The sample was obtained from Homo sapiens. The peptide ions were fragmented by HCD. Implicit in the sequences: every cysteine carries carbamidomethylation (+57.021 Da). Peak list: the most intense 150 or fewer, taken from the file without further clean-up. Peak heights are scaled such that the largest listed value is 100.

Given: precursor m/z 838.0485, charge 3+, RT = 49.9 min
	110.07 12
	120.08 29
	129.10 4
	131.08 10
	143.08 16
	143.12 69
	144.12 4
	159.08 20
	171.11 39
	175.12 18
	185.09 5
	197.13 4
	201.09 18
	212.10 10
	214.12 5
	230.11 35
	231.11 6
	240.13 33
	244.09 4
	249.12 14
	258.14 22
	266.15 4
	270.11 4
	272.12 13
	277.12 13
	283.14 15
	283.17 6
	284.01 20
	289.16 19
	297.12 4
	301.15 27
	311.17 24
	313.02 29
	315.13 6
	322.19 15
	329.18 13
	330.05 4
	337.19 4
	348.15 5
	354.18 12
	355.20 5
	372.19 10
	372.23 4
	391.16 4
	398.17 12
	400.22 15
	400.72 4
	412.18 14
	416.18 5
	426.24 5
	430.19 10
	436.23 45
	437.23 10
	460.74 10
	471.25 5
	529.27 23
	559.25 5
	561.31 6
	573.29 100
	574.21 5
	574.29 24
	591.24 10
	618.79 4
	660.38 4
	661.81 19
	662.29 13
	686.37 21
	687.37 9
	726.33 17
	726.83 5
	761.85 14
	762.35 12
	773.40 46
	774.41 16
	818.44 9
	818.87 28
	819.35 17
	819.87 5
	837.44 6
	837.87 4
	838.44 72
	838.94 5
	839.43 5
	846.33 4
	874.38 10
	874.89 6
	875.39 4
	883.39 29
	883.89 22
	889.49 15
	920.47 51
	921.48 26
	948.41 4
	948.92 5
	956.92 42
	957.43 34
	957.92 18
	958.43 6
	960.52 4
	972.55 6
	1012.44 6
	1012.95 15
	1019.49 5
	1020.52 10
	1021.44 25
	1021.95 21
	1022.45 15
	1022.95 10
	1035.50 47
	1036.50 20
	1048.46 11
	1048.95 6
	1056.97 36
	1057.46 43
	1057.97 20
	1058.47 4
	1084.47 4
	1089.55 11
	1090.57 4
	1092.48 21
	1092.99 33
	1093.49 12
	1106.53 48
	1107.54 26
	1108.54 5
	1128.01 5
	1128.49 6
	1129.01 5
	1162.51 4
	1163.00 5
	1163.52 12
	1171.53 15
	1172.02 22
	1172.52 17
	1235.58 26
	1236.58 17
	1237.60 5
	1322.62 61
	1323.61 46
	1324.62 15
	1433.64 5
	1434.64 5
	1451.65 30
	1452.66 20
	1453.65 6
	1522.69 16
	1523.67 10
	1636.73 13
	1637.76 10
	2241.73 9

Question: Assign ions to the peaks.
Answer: 573.29 y4, 143.12 a2, 1322.62 y11, 920.47 y7, 1106.53 y9, 1035.50 y8, 773.40 y6, 1323.61 y11 13C, 436.23 y3, 956.92 y16^2+, 171.11 b2, 1056.97 y18^2+, 230.11 SAA internal, 957.43 y16^2+ 13C, 240.13 b3-H2O, 1092.99 y19^2+ 13C, 1451.65 y12, 120.08 imm F, 883.39 y15^2+, 818.87 y14^2+, 301.15 SAAA internal, 1107.54 y9 13C, 1235.58 y10, 1021.44 y17^2+, 574.29 y4 13C, 311.17 b4-H2O, 1172.02 y21^2+ 13C, 883.89 y15^2+ 13C, 258.14 b3, 1092.48 y19^2+, 1021.95 y17^2+ 13C, 686.37 y5, 1036.50 y8 13C, 159.08 SA internal, 1452.66 y12 13C, 289.16 y2, 661.81 y11^2+, 957.92 y16^2+ 13C2, 175.12 y1, 201.09 AE internal, 726.33 y12^2+, 1236.58 y10 13C, 1172.52 y21^2+ 13C2, 143.08 AA internal, 1522.69 y13, 774.41 y6 13C, 400.22 b5, 1171.53 y21^2+, 1324.62 y11 13C2, 1022.45 y17^2+ 13C2, 761.85 y13^2+, 249.12 EF-CO internal, 1636.73 y14, 272.12 AAE internal, 329.18 b4, 277.12 EF internal, 1093.49 y19^2+ 13C2, 110.07 imm H, 762.35 y13^2+ 13C, 1048.46 y18-NH3^2+, 874.38 y15-H2O^2+, 1022.95 y17^2+ 13C3, 212.10 SAA-H2O internal, 437.23 y3 13C, 460.74 y7^2+, 131.08 SA-CO internal, 687.37 y5 13C, 874.89 y15-H2O^2+ 13C, 958.43 y16^2+ 13C3, 315.13 ENA internal, 1012.44 y17-H2O^2+, 1453.65 y12 13C2, 1108.54 y9 13C2, 1434.64 y12-NH3, 348.15 AEF internal, 471.25 b6, 214.12 AAA internal, 726.83 y12^2+ 13C, 1433.64 y12-H2O, 1128.01 y20^2+, 297.12 ENA-H2O internal, 948.41 y16-NH3^2+, 391.16 FEN internal, 1162.51 y21-H2O^2+, 875.39 y15-H2O^2+ 13C2, 144.12 a2 13C, 372.23 a5, 244.09 EN internal

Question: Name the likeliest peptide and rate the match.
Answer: AVSAAAEFENAESEADFSIHFNR, probability 99%